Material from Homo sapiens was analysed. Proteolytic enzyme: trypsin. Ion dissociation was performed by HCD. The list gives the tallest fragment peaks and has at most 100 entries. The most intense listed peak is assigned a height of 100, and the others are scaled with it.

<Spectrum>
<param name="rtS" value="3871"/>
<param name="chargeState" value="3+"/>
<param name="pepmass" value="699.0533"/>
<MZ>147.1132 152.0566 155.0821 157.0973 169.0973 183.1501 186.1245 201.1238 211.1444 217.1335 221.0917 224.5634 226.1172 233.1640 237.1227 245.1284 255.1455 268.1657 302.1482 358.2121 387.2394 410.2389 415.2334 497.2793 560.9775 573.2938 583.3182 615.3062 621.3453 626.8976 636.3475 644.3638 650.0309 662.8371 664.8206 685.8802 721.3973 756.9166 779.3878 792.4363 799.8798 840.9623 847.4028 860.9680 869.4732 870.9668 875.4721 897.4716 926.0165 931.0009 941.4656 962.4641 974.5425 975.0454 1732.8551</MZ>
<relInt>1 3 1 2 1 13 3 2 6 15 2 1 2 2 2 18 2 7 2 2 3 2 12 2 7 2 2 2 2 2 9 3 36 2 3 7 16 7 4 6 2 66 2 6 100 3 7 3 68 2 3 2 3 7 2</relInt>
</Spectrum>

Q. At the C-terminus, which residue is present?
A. Arginine (R).

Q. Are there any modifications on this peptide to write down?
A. Yes, the peptide is modified: methylation on R12.

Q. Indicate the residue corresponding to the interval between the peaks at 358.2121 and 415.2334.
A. Observed difference: 57.0213. Matching residue: glycine (G). Residue mass: 57.0215.

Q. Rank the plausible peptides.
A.
* FPLGPAAAVFGR(+14.02)GETLGPAPR [near certain]

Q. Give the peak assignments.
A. 155.0821 GP internal; 169.0973 PA internal; 183.1501 PL-CO internal; 211.1444 PL internal; 217.1335 a2; 226.1172 GPA internal; 245.1284 b2; 255.1455 y2-NH3; 268.1657 PLG internal; 358.2121 b3; 387.2394 a4; 410.2389 PAAAV internal; 415.2334 b4; 497.2793 y5; 583.3182 b6; 636.3475 y12²⁺; 650.0309 y20³⁺; 685.8802 y13²⁺; 721.3973 y14²⁺; 756.9166 y15²⁺; 792.4363 y16²⁺; 840.9623 y17²⁺; 869.4732 y18²⁺; 897.4716 y9; 926.0165 y19²⁺; 974.5425 y20²⁺